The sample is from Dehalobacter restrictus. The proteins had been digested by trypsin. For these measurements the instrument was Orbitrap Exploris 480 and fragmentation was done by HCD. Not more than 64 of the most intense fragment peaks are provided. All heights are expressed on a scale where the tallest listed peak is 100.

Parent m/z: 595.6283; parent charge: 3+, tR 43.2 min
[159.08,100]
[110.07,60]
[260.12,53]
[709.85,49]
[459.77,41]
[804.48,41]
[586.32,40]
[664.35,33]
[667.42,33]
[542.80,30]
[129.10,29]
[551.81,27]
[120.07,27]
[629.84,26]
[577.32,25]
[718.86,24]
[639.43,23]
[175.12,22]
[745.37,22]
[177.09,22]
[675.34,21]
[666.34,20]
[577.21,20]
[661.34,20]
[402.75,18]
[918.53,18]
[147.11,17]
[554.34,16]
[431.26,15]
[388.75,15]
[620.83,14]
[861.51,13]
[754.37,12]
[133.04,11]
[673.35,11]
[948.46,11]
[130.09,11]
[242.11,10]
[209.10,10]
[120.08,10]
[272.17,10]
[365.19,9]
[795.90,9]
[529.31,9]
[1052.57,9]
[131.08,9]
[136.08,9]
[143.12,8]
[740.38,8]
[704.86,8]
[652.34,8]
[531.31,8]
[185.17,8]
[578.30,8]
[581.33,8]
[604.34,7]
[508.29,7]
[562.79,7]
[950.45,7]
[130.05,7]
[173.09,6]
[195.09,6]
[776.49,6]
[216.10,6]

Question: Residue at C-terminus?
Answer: The residue is threonine (T).

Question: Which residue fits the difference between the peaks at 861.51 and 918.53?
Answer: It works out to 57.02, which fits glycine (G) (residue mass 57.02).

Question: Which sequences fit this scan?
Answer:
1. RVLGQLHGGPSSC[Carbamidomethyl]SATGT - very strong, 99%

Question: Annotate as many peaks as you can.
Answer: 110.07 -> imm H, 120.07 -> y1, 120.08 -> b2-NH3++, 133.04 -> imm C(cam), 159.08 -> y2-H2O, 173.09 -> int. AT, 177.09 -> y2, 195.09 -> int. HG, 242.11 -> int. GPS, 260.12 -> y3-H2O, 365.19 -> int. LHGG, 402.75 -> b7++, 431.26 -> b8++, 459.77 -> b9++, 508.29 -> b10++, 542.80 -> b11-H2O++, 551.81 -> b11++, 554.34 -> b5, 586.32 -> b12-H2O++, 639.43 -> a6, 666.34 -> b13-H2O++, 667.42 -> b6, 675.34 -> b13++, 709.85 -> b14-H2O++, 718.86 -> b14++, 745.37 -> b15-H2O++, 754.37 -> b15++, 776.49 -> a7, 795.90 -> b16-H2O++, 804.48 -> b7, 861.51 -> b8, 918.53 -> b9

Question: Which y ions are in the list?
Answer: y1 and y2.

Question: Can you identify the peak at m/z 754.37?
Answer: m/z 754.37 corresponds to b15++, i.e. the first 15 residues (RVLGQLHGGPSSCSA), charge 2+.